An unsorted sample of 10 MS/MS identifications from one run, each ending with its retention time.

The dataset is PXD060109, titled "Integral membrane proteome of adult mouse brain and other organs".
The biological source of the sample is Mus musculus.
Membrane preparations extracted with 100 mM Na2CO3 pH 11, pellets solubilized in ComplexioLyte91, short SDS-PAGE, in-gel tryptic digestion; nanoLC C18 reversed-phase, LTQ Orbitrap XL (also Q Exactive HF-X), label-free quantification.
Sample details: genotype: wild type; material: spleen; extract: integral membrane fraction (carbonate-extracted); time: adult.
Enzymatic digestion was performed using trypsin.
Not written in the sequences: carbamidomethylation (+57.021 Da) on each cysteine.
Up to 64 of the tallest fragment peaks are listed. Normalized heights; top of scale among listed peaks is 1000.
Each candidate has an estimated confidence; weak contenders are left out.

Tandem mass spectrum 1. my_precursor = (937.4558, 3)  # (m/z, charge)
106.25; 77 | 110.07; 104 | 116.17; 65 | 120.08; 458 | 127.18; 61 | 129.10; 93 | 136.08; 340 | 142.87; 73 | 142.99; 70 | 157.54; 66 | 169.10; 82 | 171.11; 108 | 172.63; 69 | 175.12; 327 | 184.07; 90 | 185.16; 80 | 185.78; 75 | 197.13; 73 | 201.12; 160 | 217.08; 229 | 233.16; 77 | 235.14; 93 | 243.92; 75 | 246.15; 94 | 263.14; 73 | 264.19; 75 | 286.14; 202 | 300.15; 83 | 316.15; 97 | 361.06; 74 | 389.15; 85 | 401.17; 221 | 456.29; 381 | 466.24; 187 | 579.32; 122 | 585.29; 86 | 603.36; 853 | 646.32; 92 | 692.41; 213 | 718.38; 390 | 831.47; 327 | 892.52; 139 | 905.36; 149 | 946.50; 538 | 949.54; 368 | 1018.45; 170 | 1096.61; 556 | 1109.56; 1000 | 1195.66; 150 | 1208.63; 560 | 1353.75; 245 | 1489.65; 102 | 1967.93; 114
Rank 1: SEVNSDCLLDGLDALVYDLDFPALR, probability 0.99
Ion assignments: 120.08 immonium F, 136.08 immonium Y, 169.10 int(PA), 171.11 int(GL), 175.12 y1, 217.08 b2, 235.14 int(VY-CO), 263.14 int(VY), 286.14 int(LDG), 300.15 int(LDA), 316.15 b3, 401.17 int(DGLD), 456.29 y4, 603.36 y5, 718.38 y6, 831.47 y7, 905.36 b8, 946.50 y8, 1018.45 b9, 1109.56 y9, 1208.63 y10, 1489.65 b14
Elution time: 148.8 minutes

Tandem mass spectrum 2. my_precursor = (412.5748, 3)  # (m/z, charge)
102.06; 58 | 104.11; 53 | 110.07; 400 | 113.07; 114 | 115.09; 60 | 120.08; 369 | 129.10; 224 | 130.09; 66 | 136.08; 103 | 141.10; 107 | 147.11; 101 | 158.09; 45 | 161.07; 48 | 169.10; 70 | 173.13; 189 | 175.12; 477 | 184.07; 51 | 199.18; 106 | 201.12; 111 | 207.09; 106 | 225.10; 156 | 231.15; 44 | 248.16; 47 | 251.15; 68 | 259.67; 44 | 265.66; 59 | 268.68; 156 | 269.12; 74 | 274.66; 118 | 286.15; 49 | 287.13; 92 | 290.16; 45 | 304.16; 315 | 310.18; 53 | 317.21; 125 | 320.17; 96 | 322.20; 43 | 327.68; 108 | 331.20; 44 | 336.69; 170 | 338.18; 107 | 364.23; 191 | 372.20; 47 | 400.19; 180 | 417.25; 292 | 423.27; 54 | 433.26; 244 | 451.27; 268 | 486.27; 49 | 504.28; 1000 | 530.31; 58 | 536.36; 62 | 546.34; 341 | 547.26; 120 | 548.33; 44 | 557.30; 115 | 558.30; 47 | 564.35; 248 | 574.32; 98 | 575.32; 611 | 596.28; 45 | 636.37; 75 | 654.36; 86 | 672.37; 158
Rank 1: LIHSLPASLER, probability 0.99
Ion assignments: 102.06 immonium E, 110.07 immonium H, 141.10 int(PA-CO), 158.09 y1-NH3, 169.10 int(PA), 173.13 int(SL-CO), 175.12 y1, 199.18 a2, 201.12 int(SL), 207.09 int(HS-H2O), 225.10 int(HS), 251.15 int(IH), 286.15 y2-H2O, 287.13 y2-NH3, 304.16 y2, 320.17 int(IHS-H2O), 322.20 b6-H2O++, 327.68 y6-H2O++, 331.20 b6++, 336.69 y6++, 338.18 int(IHS), 364.23 b3, 417.25 y3, 423.27 a4, 433.26 b4-H2O, 451.27 b4, 486.27 y4-H2O, 504.28 y4, 536.36 a5, 546.34 b5-H2O, 557.30 y5-H2O, 564.35 b5, 575.32 y5, 654.36 y6-H2O, 672.37 y6
Elution time: 71.2 minutes

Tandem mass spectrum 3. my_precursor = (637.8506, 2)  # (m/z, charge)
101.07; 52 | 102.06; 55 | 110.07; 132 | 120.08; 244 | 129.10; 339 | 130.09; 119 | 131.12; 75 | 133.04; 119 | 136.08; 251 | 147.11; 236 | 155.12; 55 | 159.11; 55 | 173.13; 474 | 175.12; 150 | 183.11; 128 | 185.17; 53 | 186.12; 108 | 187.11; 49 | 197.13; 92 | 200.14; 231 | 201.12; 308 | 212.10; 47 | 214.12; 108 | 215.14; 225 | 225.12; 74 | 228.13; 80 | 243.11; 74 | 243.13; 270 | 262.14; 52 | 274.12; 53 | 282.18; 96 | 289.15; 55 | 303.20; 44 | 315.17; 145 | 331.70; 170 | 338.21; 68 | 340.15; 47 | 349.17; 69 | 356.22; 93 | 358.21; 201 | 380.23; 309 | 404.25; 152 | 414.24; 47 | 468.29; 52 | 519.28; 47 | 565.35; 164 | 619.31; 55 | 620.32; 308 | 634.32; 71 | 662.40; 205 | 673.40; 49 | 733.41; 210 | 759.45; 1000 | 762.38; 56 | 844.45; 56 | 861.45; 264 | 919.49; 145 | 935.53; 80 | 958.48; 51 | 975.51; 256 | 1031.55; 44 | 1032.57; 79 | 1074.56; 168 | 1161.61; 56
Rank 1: LSVNQITDTGVK, probability 0.99
Ion assignments: 101.07 immonium Q, 129.10 y1-H2O, 130.09 y1-NH3, 147.11 y1, 173.13 a2, 183.11 b2-H2O, 201.12 b2, 282.18 b3-H2O, 303.20 y3, 358.21 y7-H2O++, 404.25 y4, 414.24 b4, 519.28 y5, 620.32 y6, 733.41 y7, 844.45 y8-NH3, 861.45 y8, 958.48 y9-NH3, 975.51 y9, 1074.56 y10, 1161.61 y11
Elution time: 76.2 minutes

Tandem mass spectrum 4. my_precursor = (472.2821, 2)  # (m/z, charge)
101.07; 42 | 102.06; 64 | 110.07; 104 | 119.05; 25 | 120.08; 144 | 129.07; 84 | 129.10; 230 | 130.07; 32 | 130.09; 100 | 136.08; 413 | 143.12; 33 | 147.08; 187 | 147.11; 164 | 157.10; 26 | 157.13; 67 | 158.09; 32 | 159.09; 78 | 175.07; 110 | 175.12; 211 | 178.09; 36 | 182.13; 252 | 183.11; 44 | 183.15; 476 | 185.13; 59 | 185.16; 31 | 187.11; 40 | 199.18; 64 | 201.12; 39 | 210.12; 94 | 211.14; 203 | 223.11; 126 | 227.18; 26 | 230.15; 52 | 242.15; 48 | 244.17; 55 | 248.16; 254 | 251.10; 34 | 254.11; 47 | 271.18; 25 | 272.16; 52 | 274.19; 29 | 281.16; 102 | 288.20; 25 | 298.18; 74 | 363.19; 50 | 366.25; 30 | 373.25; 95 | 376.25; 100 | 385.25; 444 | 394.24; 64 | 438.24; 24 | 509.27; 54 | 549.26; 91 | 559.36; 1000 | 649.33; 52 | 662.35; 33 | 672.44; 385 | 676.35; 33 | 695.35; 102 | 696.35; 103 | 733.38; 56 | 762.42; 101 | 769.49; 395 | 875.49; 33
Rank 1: SSPLSVVVR, probability 0.98
Ion assignments: 147.08 a2, 158.09 y1-NH3, 175.07 b2, 175.12 y1, 254.11 b3-H2O, 271.18 y5-H2O++, 274.19 y2, 298.18 int(SPL), 373.25 y3, 376.25 y7-H2O++, 385.25 y7++, 559.36 y5, 672.44 y6, 769.49 y7
Elution time: 75.0 minutes

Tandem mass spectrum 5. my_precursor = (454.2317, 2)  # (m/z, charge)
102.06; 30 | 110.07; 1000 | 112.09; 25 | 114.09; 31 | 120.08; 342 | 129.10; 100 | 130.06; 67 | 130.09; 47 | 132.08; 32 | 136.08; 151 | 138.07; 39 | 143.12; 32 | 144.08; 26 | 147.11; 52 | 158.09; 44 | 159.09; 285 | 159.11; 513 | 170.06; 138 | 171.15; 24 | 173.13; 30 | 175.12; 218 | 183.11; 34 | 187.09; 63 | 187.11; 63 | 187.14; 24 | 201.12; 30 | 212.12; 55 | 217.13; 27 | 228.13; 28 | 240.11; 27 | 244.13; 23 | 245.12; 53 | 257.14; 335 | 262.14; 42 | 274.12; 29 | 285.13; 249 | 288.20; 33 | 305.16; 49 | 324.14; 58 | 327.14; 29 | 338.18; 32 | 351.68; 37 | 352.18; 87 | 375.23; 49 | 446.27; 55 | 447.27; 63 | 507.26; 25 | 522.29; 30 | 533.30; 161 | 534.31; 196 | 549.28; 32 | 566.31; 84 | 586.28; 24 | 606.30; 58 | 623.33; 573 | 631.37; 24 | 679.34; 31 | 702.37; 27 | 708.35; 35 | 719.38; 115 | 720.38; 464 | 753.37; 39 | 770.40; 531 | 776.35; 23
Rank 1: HFGPFFR, probability 0.99
Ion assignments: 110.07 immonium H, 112.09 immonium R-NH3, 120.08 immonium F, 158.09 y1-NH3, 175.12 y1, 257.14 a2, 285.13 b2, 305.16 y2-NH3, 324.14 b3-H2O, 549.28 y4-NH3, 566.31 y4, 586.28 b5, 606.30 y5-NH3, 623.33 y5, 753.37 y6-NH3, 770.40 y6
Elution time: 84.1 minutes

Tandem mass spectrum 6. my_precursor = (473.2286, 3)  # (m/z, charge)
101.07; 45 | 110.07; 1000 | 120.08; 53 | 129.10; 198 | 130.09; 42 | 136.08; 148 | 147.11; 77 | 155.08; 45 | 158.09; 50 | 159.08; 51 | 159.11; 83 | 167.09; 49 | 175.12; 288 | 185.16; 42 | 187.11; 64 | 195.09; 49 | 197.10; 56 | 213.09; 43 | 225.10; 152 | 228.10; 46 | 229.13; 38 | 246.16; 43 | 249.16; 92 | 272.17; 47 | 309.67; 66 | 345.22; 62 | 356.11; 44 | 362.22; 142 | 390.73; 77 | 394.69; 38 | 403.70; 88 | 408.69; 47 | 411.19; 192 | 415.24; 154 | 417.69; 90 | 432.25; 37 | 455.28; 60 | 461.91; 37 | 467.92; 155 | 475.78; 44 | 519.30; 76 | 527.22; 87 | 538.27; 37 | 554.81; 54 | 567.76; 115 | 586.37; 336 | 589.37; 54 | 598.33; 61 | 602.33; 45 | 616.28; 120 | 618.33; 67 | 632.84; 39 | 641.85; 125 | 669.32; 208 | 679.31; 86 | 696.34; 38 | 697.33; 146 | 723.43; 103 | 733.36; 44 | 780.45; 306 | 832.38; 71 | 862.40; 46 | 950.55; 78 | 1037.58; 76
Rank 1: VSPGSQEDWKER, probability 0.99
Ion assignments: 101.07 immonium Q, 158.09 y1-NH3, 159.11 a2, 175.12 y1, 187.11 b2, 309.67 y4++, 411.19 y10+++, 432.25 y3, 567.76 y9++, 616.28 y10++, 618.33 y4, 733.36 y5, 862.40 y6
Likely co-fragmented peptide: HSSASGIGHIQVAR (3+, m/z 473.92): 225.10 b2, 246.16 y2, 345.22 y3, 527.22 b6, 586.37 y5, 697.33 b8, 780.45 y7, 950.55 y9, 1037.58 y10
Elution time: 42.8 minutes

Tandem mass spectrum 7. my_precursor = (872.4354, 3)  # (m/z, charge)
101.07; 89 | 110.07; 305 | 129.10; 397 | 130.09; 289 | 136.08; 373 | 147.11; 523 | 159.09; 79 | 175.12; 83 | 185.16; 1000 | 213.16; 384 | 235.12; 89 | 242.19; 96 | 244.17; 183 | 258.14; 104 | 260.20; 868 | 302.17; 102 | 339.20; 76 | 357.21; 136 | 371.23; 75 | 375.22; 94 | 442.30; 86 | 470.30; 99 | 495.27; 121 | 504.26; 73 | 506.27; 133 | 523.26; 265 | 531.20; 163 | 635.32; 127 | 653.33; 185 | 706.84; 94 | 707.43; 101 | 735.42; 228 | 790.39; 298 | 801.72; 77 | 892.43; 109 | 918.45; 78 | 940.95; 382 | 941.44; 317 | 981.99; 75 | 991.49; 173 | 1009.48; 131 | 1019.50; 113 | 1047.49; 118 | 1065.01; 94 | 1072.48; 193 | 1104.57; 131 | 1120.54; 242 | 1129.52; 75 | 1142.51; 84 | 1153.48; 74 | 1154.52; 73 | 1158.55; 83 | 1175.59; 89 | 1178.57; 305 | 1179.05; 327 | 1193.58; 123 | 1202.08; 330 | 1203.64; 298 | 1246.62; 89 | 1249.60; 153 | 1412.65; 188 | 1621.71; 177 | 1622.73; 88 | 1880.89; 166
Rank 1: LVSGIQHPGSAGVYETTQHFMDIK, probability 0.99
Ion assignments: 101.07 immonium Q, 110.07 immonium H, 129.10 y1-H2O, 130.09 y1-NH3, 136.08 immonium Y, 147.11 y1, 185.16 a2, 213.16 b2, 235.12 int(HP), 242.19 y2-H2O, 258.14 int(SGI), 260.20 y2, 339.20 b4-H2O, 357.21 b4, 375.22 y3, 442.30 a5, 470.30 b5, 506.27 y4, 531.20 int(HFMD), 635.32 y5-H2O, 653.33 y5, 706.84 y11++, 735.42 b7, 790.39 y6, 801.72 y22+++, 892.43 y16++, 918.45 y7, 940.95 y17++, 981.99 b19++, 1009.48 y18++, 1019.50 y8, 1065.01 y19-NH3++, 1104.57 b12, 1120.54 y9, 1158.55 y21++, 1178.57 b22++, 1193.58 y22-NH3++, 1202.08 y22++, 1203.64 b13, 1249.60 y10, 1412.65 y11, 1622.73 y14-NH3, 1880.89 y17
Elution time: 100.6 minutes

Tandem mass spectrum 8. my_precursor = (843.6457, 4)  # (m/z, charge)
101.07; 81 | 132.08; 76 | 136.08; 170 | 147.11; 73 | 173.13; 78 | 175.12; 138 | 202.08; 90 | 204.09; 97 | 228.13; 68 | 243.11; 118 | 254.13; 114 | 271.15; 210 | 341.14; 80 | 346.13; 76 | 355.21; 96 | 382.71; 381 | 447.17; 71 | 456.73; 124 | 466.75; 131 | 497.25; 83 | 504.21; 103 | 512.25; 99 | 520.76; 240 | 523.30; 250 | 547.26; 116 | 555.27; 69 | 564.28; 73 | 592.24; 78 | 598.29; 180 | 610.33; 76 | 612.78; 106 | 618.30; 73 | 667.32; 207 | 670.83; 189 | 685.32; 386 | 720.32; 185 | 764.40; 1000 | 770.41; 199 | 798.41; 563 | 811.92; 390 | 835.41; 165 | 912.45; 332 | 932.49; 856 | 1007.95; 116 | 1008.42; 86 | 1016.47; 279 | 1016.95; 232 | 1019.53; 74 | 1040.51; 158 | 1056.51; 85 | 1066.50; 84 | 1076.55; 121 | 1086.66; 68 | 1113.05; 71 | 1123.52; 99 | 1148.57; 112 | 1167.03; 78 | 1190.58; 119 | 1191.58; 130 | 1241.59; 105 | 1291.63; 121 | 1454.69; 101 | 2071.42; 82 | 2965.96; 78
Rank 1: NRPETSLNQSNVTTEDMYTNGSPAPGSPAHAK, probability 0.99
Ion assignments: 101.07 immonium Q, 136.08 immonium Y, 147.11 y1, 202.08 int(SN), 228.13 int(LN), 243.11 int(NQ), 254.13 b2-NH3, 271.15 b2, 346.13 int(TED), 355.21 y3, 382.71 y8++, 447.17 int(TTED), 456.73 b8++, 466.75 y10++, 497.25 b4, 512.25 b9-NH3++, 520.76 b9++, 523.30 y5, 555.27 b10-H2O++, 564.28 b10++, 598.29 b5, 610.33 y6, 612.78 b11-NH3++, 667.32 b6-H2O, 670.83 b12++, 685.32 b6, 764.40 y8, 770.41 a7, 798.41 b7, 912.45 b8, 932.49 y10, 1007.95 y20-NH3++, 1019.53 y11, 1040.51 b9, 1076.55 y12, 1190.58 y13, 1191.58 y13 M+1, 1241.59 b11, 1291.63 y14, 1454.69 y15
Elution time: 67.1 minutes

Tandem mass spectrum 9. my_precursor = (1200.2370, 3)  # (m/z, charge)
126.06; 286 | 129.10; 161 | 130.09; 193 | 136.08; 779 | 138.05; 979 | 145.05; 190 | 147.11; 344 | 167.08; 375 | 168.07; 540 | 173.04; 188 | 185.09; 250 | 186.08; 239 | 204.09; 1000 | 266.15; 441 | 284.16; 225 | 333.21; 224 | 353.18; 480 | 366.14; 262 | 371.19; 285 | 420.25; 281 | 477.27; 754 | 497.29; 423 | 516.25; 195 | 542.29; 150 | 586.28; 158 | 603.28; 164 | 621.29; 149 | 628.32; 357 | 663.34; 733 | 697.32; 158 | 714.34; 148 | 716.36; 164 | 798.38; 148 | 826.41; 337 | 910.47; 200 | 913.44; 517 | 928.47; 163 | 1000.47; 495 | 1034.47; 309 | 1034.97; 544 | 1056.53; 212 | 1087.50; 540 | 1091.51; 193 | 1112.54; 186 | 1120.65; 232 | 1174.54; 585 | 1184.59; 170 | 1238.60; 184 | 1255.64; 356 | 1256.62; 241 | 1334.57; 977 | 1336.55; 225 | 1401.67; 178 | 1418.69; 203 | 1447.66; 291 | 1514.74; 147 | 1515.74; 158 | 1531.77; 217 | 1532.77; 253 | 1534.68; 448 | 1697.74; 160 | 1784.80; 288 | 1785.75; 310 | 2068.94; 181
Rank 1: TNGELAQTLQQAYLPSVSYSICSSSSYWGSSVK, probability 0.99
Ion assignments: 129.10 y1-H2O, 130.09 y1-NH3, 136.08 immonium Y, 147.11 y1, 167.08 int(PS-H2O), 185.09 int(PS), 266.15 int(PSV-H2O), 284.16 int(PSV), 333.21 y3, 371.19 int(GELA), 420.25 y4, 477.27 y5, 586.28 b6, 621.29 int(PSVSYS), 663.34 y6, 697.32 b7-NH3, 714.34 b7, 826.41 y7, 910.47 b9-H2O, 913.44 y8, 928.47 b9, 1000.47 y9, 1034.47 y19++, 1034.97 y19++ M+1, 1056.53 b10, 1087.50 y10, 1174.54 y11, 1184.59 b11, 1238.60 b12-NH3, 1255.64 b12, 1334.57 y12, 1401.67 b13-NH3, 1418.69 b13, 1447.66 y13, 1514.74 b14-NH3, 1515.74 b14-NH3 M+1, 1531.77 b14, 1532.77 b14 M+1, 1534.68 y14, 1697.74 y15, 1784.80 y16
Elution time: 134.5 minutes

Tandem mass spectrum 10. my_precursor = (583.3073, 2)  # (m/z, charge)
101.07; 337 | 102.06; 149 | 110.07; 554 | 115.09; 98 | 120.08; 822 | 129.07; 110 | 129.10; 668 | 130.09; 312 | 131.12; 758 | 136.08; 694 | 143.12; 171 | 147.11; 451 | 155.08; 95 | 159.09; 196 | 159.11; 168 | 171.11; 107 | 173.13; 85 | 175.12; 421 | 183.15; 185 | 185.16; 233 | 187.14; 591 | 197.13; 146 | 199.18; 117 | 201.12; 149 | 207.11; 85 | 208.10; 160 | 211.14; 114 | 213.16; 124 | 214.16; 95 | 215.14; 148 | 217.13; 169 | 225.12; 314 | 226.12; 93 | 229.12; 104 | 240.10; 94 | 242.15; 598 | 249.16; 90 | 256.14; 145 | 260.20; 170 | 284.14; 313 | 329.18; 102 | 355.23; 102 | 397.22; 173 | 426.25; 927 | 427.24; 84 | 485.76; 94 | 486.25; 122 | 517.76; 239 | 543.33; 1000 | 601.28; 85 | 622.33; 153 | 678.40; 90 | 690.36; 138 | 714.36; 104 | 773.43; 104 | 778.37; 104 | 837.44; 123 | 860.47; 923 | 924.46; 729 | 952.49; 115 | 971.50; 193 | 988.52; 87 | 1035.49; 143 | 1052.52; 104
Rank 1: IQSFM[Oxidation]PWIK, probability 0.99
Ion assignments: 101.07 immonium Q, 120.08 immonium F, 129.10 y1-H2O, 130.09 y1-NH3, 147.11 y1, 159.09 immonium W, 214.16 a2, 225.12 b2-NH3, 242.15 b2, 260.20 y2, 329.18 b3, 397.22 int(PWI), 517.76 y8-H2O++, 543.33 y4, 690.36 y5, 773.43 y6-CH4SO, 837.44 y6, 860.47 y7-CH4SO, 924.46 y7, 988.52 y8-CH4SO, 1035.49 y8-NH3, 1052.52 y8
Elution time: 98.1 minutes